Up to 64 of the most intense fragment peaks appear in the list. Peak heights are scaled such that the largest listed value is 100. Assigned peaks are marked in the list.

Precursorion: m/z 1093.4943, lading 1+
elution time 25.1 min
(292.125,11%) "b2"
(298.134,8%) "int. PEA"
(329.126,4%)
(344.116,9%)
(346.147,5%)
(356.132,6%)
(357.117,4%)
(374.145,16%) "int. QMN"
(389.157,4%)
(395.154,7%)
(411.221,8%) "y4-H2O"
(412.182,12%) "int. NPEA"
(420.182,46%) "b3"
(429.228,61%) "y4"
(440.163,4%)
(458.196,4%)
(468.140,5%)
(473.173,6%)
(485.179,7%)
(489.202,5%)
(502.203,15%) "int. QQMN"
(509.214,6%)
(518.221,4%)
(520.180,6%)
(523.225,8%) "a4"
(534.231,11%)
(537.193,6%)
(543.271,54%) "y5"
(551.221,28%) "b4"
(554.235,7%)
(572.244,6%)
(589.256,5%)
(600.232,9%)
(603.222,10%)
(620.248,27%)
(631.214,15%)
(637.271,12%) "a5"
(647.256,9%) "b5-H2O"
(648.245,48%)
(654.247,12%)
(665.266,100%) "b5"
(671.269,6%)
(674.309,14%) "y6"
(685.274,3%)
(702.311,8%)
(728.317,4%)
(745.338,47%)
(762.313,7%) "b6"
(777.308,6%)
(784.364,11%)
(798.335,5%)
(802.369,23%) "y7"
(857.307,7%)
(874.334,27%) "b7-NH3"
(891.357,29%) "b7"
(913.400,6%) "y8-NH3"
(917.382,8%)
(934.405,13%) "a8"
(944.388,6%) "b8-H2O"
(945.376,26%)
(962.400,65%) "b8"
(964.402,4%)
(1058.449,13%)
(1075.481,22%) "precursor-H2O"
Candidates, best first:
  YQQMNPEAL - 99%
PTMs: none
Formula: C47H72N12O16S
Theoretical neutral mass: 1092.4910 Da
Bond coverage: 7 of 8
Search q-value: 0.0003
Source protein: Transcription factor MafB (MAFB, Q9Y5Q3)
Species: Homo sapiens
Stretches of unproven order: Y1-Q2

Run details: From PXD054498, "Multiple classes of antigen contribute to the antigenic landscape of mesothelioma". The sample analysed here came from Homo sapiens. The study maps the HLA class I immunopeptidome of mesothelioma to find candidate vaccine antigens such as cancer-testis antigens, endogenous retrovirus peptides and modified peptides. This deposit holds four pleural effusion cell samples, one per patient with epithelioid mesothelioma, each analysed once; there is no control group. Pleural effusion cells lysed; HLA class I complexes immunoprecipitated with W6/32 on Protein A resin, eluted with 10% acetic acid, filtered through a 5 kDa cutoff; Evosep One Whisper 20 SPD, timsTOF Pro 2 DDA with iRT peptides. Recorded for this sample: material: pleural effusion cells; clinical group: epithelioid malignant pleural mesothelioma; extract: HLA class I peptides (W6/32 immunoprecipitation). Peptides analyzed as is, no protease digest. Spectra from Bruker Daltonics timsTOF series.